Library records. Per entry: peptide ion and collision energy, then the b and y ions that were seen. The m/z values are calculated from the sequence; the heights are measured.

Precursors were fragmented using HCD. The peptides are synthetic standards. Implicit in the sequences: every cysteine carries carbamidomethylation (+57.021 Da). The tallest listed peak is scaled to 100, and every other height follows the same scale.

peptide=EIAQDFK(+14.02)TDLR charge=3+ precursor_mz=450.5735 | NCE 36
- 175.119 | 14 = y1
- 243.134 | 3 = b2
- 288.203 | 100 = y2
- 323.698 | 6 = y5^2+
- 397.232 | 35 = y6^2+
- 403.230 | 3 = y3
- 454.745 | 5 = y7^2+
- 504.278 | 12 = y4
- 518.775 | 4 = y8^2+
- 554.293 | 13 = y9^2+
- 646.388 | 6 = y5
- 793.457 | 6 = y6
- 908.484 | 8 = y7

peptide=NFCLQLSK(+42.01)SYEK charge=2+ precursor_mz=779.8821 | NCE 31
- 147.113 | 30 = y1
- 262.119 | 46 = b2
- 276.155 | 22 = y2
- 422.149 | 100 = b3
- 439.219 | 31 = y3
- 526.251 | 59 = y4
- 663.292 | 10 = b5
- 696.356 | 49 = y5
- 783.388 | 99 = y6
- 896.472 | 92 = y7
- 1024.531 | 63 = y8
- 1137.615 | 64 = y9
- 1297.646 | 60 = y10

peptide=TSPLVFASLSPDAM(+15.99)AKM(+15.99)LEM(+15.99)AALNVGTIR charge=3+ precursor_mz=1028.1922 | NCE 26
- 175.119 | 14 = y1
- 189.087 | 7 = b2
- 286.140 | 9 = b3
- 288.203 | 3 = y2
- 389.251 | 3 = y3
- 399.224 | 69 = b4
- 446.272 | 22 = y4
- 498.292 | 55 = b5
- 545.341 | 9 = y5
- 645.361 | 19 = b6
- 659.383 | 21 = y6
- 716.398 | 21 = b7
- 772.468 | 16 = y7
- 789.921 | 3 = y14^2+
- 803.430 | 7 = b8
- 825.439 | 5 = y15^2+
- 843.505 | 17 = y8
- 890.436 | 3 = b17^2+
- 898.957 | 5 = y16^2+
- 914.542 | 14 = y9
- 916.514 | 9 = b9
- 934.476 | 14 = y17^2+
- 991.989 | 3 = y18^2+
- 1003.546 | 12 = b10
- 1011.500 | 3 = b19^2+
- 1040.515 | 78 = y19^2+
- 1061.577 | 17 = y10
- 1084.031 | 60 = y20^2+
- 1085.017 | 100 = b20^2+
- 1140.573 | 26 = y21^2+
- 1184.089 | 43 = y22^2+
- 1190.620 | 14 = y11
- 1212.597 | 3 = b23^2+
- 1219.608 | 36 = y23^2+
- 1293.142 | 55 = y24^2+
- 1303.704 | 9 = y12
- 1342.676 | 7 = y25^2+
- 1433.698 | 3 = b14
- 1450.739 | 7 = y13

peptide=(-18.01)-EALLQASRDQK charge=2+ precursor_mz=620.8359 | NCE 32
- 147.113 | 17 = y1
- 183.076 | 2 = b2
- 275.171 | 38 = y2
- 296.160 | 23 = b3
- 352.688 | 1 = y6^2+
- 390.198 | 5 = y3
- 409.245 | 36 = b4
- 416.717 | 18 = y7^2+
- 473.259 | 28 = y8^2+
- 529.801 | 11 = y9^2+
- 537.303 | 8 = b5
- 546.299 | 7 = y4
- 608.340 | 8 = b6
- 633.331 | 39 = y5
- 704.369 | 100 = y6
- 832.427 | 82 = y7
- 851.473 | 5 = b8
- 945.511 | 16 = y8
- 966.500 | 82 = b9
- 1094.559 | 16 = b10

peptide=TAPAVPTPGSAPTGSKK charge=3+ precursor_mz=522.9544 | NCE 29
- 147.113 | 6 = y1
- 173.092 | 38 = b2
- 309.184 | 46 = y6^2+
- 341.182 | 4 = b4
- 344.703 | 8 = y7^2+
- 388.219 | 4 = y8^2+
- 419.261 | 6 = y4
- 440.250 | 6 = b5
- 465.256 | 94 = y10^2+
- 515.780 | 6 = y11^2+
- 520.309 | 8 = y5
- 564.306 | 100 = y12^2+
- 613.841 | 40 = y13^2+
- 617.362 | 77 = y6
- 649.359 | 12 = y14^2+
- 688.399 | 8 = y7
- 697.886 | 90 = y15^2+
- 775.431 | 10 = y8
- 832.452 | 17 = y9
- 929.505 | 35 = y10
- 1030.553 | 4 = y11
- 1127.605 | 40 = y12

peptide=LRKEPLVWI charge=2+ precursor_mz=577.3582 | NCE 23
- 132.102 | 4 = y1
- 318.181 | 58 = y2
- 369.237 | 2 = b6^2+
- 417.250 | 3 = y3
- 418.771 | 20 = b7^2+
- 511.811 | 100 = b8^2+
- 520.816 | 8 = y8^2+
- 527.330 | 7 = b4
- 627.386 | 5 = y5
- 737.467 | 14 = b6
- 836.535 | 97 = b7
- 884.524 | 2 = y7
- 1022.615 | 5 = b8
- 1040.625 | 1 = y8

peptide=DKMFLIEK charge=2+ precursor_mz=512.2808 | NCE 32
- 147.113 | 35 = y1
- 244.129 | 32 = b2
- 276.155 | 36 = y2
- 375.170 | 20 = b3
- 389.239 | 29 = y3
- 454.767 | 31 = y7^2+
- 502.324 | 22 = y4
- 522.238 | 7 = b4
- 635.322 | 14 = b5
- 649.392 | 61 = y5
- 748.406 | 8 = b6
- 780.432 | 100 = y6
- 877.449 | 3 = b7

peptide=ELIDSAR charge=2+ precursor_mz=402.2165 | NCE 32
- 175.119 | 15 = y1
- 243.134 | 7 = b2
- 246.156 | 6 = y2
- 281.153 | 2 = y5^2+
- 333.188 | 56 = y3
- 448.215 | 100 = y4
- 561.299 | 57 = y5
- 674.383 | 3 = y6